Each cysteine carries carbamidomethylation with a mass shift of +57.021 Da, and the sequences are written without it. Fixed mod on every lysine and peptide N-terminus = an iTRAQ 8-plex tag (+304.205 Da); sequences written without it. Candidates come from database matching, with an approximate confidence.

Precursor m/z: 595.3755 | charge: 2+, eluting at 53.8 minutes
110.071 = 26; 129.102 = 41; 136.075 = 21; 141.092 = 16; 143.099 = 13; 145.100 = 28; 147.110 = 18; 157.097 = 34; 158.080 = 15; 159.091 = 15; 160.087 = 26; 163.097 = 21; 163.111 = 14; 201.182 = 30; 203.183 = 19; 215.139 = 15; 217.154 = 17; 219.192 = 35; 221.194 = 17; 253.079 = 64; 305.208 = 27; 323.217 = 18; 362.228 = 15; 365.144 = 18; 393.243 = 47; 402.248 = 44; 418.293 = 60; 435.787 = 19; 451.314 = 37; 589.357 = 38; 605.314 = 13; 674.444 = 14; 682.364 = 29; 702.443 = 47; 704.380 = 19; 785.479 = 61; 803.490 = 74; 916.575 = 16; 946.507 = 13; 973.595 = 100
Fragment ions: b_8 (973.60); b_6 (803.49); b_6-H2O (785.48); b_1 (418.29); b_5 (702.44); b_4 (589.36); y_2 (217.15); b_7 (916.58); a_5 (674.44)
Candidate sequences:
1. IGGGLTLGVV - 99%
Modified residues: only the fixed ones
Calculated mass: 1188.7385 Da
Precursor error: -1.7 ppm
Bond coverage: 6 of 9
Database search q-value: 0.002
Protein match: MICOS complex subunit MIC10 (C7M84_010462, A0A3R7M3X0)
Residues: 111-120
Protein's organism: Penaeus vannamei
Precursor neutral mass: 1188.736 Da
Order taken from the database: none

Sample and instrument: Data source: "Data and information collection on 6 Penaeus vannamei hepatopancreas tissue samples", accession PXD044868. This sample is of Penaeus vannamei origin. Sample conditions: material: hepatopancreas; treatment: white spot syndrome virus infection; time: 12 h post infection. The sample was digested using trypsin. The spectra were recorded on Q Exactive HF.